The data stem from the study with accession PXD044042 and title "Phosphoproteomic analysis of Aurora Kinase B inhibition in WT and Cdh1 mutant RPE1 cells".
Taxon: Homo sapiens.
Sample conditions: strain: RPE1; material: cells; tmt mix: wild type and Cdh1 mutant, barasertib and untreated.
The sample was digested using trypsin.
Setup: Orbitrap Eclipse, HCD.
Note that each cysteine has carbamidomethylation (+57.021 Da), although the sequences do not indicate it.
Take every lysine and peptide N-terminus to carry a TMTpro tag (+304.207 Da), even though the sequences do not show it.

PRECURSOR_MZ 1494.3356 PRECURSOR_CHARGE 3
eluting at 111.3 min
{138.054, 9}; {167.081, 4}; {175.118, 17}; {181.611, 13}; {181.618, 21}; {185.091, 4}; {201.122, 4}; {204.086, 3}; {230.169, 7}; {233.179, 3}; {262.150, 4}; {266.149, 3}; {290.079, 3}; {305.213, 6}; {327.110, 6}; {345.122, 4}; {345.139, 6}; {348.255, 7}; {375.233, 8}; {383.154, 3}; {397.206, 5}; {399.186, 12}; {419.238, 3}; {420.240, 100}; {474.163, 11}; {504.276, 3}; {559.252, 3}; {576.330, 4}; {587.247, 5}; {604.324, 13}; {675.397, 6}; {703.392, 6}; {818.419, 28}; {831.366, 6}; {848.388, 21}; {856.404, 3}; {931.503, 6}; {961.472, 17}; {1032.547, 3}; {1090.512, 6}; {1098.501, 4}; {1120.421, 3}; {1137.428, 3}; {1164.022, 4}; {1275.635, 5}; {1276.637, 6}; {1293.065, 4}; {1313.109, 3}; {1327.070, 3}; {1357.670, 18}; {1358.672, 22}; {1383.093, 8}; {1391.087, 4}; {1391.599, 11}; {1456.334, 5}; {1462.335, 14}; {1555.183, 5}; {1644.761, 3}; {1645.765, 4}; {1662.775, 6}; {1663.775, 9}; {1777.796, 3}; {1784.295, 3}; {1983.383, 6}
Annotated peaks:
175.118 y(1)+ +R
262.150 y(2)+ +S
375.233 y(3)+ +L
504.276 y(4)+ +E
848.388 y(7)+ +PSC
961.472 y(8)+ +L
1090.512 y(9)+ +E
1357.670 y(12)+ +PGL
1662.775 y(15)+ +MSS
1777.796 y(16)+ +D
1098.501 y(19)++ +RFD
420.240 b(1)+ +D
604.324 b(3)+ +PS
703.392 b(4)+ +V
818.419 b(5)+ +D
931.503 b(6)+ +I
1032.547 b(7)+ +T
1275.635 b(9)+ +QD
831.366 y(7)-NH3+
1644.761 y(15)-H2O+
1391.087 y(24)-H3PO4++
576.330 a(3)+
675.397 a(4)+
167.081 internal PS-H2O
185.091 internal PS
201.122 internal LS
290.079 internal CE
327.110 internal PSC-H2O
345.122 internal PSC
345.139 internal TQD
397.206 internal PGLE
399.186 internal PSVD
474.163 internal PSCE
587.247 internal PSCEL
305.213 whole tag
1276.637 b(9)+ isotope
1358.672 y(12)+ isotope
1391.599 y(24)-H3PO4++ isotope
1645.765 y(15)-H2O+ isotope
1663.775 y(15)+ isotope
Likeliest peptide: DPSVDITQDLVDES[Phospho]EEERFDDMSSPGLELPSCELSR [highly likely, 90%]; DPSVDITQDLVDESEEERFDDMSS[Phospho]PGLELPSCELSR [less likely, 5%]
Modified residues: phosphorylation on S14
Precursor mass error: +1.5 ppm
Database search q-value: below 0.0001
Species: Homo sapiens
Precursor neutral mass: 4479.985 Da